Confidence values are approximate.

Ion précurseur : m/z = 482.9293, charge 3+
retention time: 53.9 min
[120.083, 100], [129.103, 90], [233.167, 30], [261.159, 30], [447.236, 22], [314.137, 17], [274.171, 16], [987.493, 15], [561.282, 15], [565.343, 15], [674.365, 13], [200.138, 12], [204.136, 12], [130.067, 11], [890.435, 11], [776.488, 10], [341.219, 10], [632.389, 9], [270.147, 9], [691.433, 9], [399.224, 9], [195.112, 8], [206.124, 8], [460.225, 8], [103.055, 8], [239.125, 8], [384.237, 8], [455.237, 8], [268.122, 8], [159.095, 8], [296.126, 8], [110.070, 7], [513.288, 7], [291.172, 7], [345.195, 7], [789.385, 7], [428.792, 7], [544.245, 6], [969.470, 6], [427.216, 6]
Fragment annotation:
F immonium 120.083
y1-H2O 129.103
a2 233.167
b2 261.159
y4 447.236
internal PTD 314.137
y9 987.493
y5 561.282
y6 674.365
internal AK 200.138
y2 204.136
y8 890.435
internal PTD-H2O 296.126
y7 789.385
y5-NH3 544.245
y9-H2O 969.470
Hits:
* FLAKPTDINWGGK, probability 99%
Formula: C68H103N17O18 | Calculated monoisotopic mass: 1445.7667 Da | Bond coverage: 8 of 12 | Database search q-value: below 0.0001 | Protein: Acyl-CoA hydrolase (Cgl2586, Q8NMI7) | Protein's organism: Corynebacterium glutamicum

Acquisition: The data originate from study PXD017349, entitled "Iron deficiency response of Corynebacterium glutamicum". Source organism: Corynebacterium glutamicum ATCC 13032. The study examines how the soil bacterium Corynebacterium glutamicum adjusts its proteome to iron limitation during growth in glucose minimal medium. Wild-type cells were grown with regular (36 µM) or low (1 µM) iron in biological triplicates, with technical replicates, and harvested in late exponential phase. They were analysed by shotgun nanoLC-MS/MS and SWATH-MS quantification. Sample conditions: strain: ATCC 13032; genotype: wild type; material: cells; medium: glucose minimal medium; time: late exponential phase; treatment: regular iron; dose: 36 µM iron. Protease: trypsin. Instrument | TripleTOF 6600.